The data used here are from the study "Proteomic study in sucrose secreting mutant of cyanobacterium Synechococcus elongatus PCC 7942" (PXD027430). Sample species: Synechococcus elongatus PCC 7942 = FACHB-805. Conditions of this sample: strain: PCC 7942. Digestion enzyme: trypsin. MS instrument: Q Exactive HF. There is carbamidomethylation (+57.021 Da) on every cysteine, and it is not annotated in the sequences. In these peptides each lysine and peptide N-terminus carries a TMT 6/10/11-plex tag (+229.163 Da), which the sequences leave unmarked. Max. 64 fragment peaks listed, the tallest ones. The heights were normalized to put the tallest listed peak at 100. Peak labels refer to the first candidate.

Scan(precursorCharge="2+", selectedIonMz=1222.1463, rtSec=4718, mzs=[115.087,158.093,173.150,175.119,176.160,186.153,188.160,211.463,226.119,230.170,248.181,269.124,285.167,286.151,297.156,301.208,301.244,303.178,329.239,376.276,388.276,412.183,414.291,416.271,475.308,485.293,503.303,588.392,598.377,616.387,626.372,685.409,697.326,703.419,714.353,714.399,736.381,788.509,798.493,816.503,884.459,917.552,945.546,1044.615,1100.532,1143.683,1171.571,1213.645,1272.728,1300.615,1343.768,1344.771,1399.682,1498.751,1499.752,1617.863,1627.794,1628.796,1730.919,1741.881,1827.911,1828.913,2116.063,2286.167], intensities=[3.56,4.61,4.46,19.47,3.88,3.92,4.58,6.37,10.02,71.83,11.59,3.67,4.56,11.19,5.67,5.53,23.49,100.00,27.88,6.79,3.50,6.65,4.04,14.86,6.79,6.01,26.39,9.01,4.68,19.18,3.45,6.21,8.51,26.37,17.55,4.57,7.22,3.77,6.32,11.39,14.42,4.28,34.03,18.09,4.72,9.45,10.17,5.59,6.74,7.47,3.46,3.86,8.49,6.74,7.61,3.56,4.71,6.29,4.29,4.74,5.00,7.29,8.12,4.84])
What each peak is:
  175.119 y1
  303.178 y2
  714.353 y6
  884.459 y8
  1100.532 y10
  1171.571 y11
  1300.615 y12
  1399.682 y13
  1498.751 y14
  1627.794 y15
  1827.911 y17
  329.239 b1
  416.271 b2
  503.303 b3
  616.387 b4
  703.419 b5
  816.503 b6
  945.546 b7
  1044.615 b8
  1143.683 b9
  1272.728 b10
  1343.768 b11
  158.093 y1-NH3
  285.167 y2-H2O
  286.151 y2-NH3
  697.326 y6-NH3
  485.293 b3-H2O
  598.377 b4-H2O
  685.409 b5-H2O
  798.493 b6-H2O
  301.244 a1
  388.276 a2
  475.308 a3
  588.392 a4
  788.509 a6
  917.552 a7
  1213.645 parent-NH3^2
  226.119 PQ internal
  297.156 PQA internal
  412.183 PQAD internal
  230.170 cleaved tag
  1344.771 b11 iso1
  1499.752 y14 iso1
  1628.796 y15 iso1
  1828.913 y17 iso1
Best hit: VSSLSLEVVEASEGLPQADQR (prob. 99%)
Mass error: -1.0 ppm; Share of listed intensity explained: 86%; Bonds covered: 15 of 20; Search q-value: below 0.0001; Protein: Uncharacterized protein (Synpcc7942_0843, Q31PZ5); Position in protein: 70-90; Precursor neutral mass: 2442.278 Da